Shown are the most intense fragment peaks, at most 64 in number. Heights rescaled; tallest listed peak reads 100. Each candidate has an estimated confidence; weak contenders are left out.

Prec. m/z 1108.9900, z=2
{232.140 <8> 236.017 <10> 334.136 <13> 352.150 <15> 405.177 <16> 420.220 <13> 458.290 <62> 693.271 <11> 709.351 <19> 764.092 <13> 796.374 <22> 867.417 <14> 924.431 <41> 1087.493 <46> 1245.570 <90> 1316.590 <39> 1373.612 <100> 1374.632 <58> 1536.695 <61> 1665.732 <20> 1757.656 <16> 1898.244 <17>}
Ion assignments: 232.140 is y2 +GR | 420.220 is y4 +ST | 709.351 is y7 +STT | 796.374 is y8 +S | 867.417 is y9 +A | 924.431 is y10 +G | 1087.493 is y11 +Y | 1245.570 is y13 +GT | 1316.590 is y14 +A | 1373.612 is y15 +G | 1536.695 is y16 +Y | 1665.732 is y17 +E | 352.150 is b3 +SYT | 334.136 is b3-H2O | 405.177 is b4-H2O
Sequence: SYTAQEYGAGTYGASSTTSTGR picked at isotope +1 (probable)
Mods: none | Chemical formula: C92H138N26O38 | Backbone bonds with an ion: 13 of 21

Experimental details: The sample was sourced from Homo sapiens. Recorded for this sample: strain: U2OS; material: whole cell lysate; method: SILAC (light vs heavy arginine), Q Exactive Top10 DDA. Method used for fragmentation: HCD.